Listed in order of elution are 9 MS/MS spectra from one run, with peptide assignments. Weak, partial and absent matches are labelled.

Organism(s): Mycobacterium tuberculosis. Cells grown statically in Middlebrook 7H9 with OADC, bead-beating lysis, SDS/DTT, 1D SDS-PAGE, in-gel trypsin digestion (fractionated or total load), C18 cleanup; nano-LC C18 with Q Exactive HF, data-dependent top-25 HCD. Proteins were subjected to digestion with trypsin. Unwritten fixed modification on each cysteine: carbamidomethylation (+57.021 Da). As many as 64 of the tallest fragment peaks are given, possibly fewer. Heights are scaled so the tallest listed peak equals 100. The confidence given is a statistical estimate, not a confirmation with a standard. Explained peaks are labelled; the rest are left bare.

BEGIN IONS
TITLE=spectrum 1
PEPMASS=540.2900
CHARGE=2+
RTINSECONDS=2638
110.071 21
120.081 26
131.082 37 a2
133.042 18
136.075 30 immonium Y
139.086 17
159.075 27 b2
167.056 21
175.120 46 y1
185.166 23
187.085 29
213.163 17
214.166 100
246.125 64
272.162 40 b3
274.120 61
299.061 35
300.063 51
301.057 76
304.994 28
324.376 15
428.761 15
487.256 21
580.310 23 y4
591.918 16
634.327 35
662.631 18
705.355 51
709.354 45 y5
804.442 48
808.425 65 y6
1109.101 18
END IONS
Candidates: {"SALVEEYLR": 0.99}
Matched intensity: 28% | Bonds covered: 5 of 8

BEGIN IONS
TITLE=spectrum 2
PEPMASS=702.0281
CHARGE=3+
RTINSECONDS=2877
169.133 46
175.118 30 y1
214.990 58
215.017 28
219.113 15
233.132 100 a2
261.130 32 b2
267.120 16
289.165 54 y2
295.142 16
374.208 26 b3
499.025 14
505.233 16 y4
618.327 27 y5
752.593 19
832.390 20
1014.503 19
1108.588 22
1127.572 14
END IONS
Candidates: {"M(+15.99)LISQRPTLSEDVLTDNR": 0.90}
Matched intensity: 50% | Bonds covered: 6 of 17

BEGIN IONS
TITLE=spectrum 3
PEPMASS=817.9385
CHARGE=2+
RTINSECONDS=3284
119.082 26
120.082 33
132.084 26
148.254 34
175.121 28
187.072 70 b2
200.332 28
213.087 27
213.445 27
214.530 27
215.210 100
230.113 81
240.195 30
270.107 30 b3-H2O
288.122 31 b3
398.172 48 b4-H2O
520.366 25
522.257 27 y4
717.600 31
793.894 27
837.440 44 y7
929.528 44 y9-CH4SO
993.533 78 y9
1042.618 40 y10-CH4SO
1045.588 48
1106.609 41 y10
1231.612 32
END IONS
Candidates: {"GETQILGVTTLDM(+15.99)IK": 0.90}
Matched intensity: 42% | Bonds covered: 6 of 14

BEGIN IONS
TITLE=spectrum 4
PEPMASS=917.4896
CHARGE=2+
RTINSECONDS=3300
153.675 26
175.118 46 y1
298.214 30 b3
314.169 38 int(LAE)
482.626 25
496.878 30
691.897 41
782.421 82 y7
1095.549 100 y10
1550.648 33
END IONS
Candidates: {"ALLAELQPTDPDVAQPR": 0.90}
Matched intensity: 66% | Bonds covered: 4 of 16

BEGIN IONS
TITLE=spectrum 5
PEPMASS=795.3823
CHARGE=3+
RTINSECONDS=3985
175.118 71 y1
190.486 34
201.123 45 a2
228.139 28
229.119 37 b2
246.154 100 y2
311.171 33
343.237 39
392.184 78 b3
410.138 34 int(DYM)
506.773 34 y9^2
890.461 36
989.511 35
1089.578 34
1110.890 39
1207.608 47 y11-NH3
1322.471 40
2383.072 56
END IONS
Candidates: {"LDYMAFAQGYPDARPALEEAR": 0.90}
Matched intensity: 54% | Bonds covered: 5 of 20

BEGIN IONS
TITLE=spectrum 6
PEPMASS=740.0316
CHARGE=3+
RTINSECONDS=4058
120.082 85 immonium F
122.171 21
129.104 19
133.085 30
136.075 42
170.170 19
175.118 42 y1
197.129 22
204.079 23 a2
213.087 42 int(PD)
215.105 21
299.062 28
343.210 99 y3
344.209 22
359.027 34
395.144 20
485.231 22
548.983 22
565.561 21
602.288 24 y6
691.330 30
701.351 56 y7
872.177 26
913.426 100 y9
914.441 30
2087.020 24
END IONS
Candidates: {"CAAGAISAFLLTEPDVGSDPAR": 0.60}

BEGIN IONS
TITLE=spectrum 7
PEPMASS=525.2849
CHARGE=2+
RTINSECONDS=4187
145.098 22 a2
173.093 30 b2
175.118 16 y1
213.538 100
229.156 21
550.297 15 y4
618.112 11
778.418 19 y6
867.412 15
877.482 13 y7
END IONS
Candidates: {"TAVLDFIDR": 0.99}
Matched intensity: 44% | Bonds covered: 4 of 8

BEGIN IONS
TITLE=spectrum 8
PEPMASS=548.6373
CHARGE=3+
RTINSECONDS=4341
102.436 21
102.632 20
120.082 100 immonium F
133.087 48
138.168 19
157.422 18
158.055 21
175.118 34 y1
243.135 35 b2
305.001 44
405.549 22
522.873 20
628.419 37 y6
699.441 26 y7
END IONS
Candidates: {"IELEPDTFAGLVALR": 0.90}
Matched intensity: 50% | Bonds covered: 4 of 14

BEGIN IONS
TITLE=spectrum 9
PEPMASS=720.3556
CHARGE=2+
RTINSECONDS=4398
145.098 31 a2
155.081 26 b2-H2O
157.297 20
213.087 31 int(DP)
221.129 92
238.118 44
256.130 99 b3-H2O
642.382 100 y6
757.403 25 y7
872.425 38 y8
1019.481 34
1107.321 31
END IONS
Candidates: {"ATTFFDDPDVLAK": 0.90}
Matched intensity: 61% | Bonds covered: 3 of 12